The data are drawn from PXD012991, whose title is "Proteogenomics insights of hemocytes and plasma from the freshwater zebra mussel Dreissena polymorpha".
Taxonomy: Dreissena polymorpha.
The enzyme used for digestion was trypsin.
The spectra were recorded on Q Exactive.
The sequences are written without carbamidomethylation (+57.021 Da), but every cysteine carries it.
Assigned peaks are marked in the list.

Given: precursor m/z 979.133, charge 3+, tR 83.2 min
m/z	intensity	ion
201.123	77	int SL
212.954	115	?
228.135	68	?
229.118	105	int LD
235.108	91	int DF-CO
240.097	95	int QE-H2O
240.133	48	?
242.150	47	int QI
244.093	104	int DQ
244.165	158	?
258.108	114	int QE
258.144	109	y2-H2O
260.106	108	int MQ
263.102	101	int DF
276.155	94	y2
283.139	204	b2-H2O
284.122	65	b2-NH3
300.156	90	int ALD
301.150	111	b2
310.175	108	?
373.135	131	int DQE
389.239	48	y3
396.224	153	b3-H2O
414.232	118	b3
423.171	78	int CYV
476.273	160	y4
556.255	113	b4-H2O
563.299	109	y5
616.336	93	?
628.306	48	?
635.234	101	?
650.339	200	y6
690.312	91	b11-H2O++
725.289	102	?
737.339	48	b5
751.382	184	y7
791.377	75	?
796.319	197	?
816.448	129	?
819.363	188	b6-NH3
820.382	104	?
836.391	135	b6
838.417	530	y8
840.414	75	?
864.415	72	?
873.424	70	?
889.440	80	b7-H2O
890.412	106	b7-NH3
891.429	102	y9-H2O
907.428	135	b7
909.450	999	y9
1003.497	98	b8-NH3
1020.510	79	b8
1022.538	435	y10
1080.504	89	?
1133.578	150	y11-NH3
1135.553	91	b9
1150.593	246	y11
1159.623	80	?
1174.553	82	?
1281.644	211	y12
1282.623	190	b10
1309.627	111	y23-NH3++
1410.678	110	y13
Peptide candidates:
1. EK(+43.01)LCYVALDFDQEMQIASTSSSLEK (80%)
2. (+43.01)-EKLCYVALDFDQEMQIASTSSSLEK (10%)
Protein: Actin (DPMN_090930, A0A9D4KZI6); Residues: 215-239; Species: Dreissena polymorpha; Precursor neutral mass: 2934.377 Da